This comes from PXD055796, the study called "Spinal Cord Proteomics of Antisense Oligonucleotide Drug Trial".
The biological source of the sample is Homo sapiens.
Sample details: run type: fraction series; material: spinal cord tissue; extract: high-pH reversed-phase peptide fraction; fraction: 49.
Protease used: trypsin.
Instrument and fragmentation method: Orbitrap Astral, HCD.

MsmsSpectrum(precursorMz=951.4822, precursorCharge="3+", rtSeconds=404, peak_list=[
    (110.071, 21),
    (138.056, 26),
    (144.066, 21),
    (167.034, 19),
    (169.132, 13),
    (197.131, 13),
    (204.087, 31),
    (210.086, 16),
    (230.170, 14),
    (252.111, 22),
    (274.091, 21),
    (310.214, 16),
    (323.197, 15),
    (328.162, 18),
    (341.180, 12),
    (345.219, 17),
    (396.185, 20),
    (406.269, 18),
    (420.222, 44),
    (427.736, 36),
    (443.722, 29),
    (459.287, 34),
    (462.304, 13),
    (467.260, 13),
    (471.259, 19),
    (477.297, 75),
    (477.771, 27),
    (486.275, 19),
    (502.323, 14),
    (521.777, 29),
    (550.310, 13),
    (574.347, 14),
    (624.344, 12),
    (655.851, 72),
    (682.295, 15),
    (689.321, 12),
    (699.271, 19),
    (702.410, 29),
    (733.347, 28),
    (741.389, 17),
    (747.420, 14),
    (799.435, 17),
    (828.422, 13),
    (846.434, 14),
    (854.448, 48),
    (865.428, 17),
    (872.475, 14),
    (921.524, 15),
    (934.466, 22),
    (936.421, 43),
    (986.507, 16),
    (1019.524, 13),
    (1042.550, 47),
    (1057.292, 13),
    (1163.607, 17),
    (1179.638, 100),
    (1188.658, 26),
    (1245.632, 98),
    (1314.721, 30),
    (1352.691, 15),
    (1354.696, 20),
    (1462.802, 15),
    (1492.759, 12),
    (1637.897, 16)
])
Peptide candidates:
* [TMTpro]-TAPAGTSVQAQPVLPTDSASR plus O-linked sugar of composition HexNAc1NeuAc1 (+494.175 Da), site not determined, probability 90%
Measured neutral mass: 2851.425 Da
Peak annotations:
ion	m/z
y4	420.222
y7	733.347
y8	846.434
y10	1042.550
y10²⁺	521.777
b1	406.269
b2	477.297
b3	574.347
b5	702.410
b10	1188.658
y8-H2O	828.422
y13-NH3	1352.691
b2-H2O	459.287
b7-H2O	872.475
HexNAc fragment oxonium	138.056
HexNAc fragment oxonium	144.066
HexNAc oxonium	204.087
NeuAc-H2O oxonium	274.091
Y1³⁺	854.448
Y0²⁺	1179.638
int. PVL	310.214
int. QAQ	328.162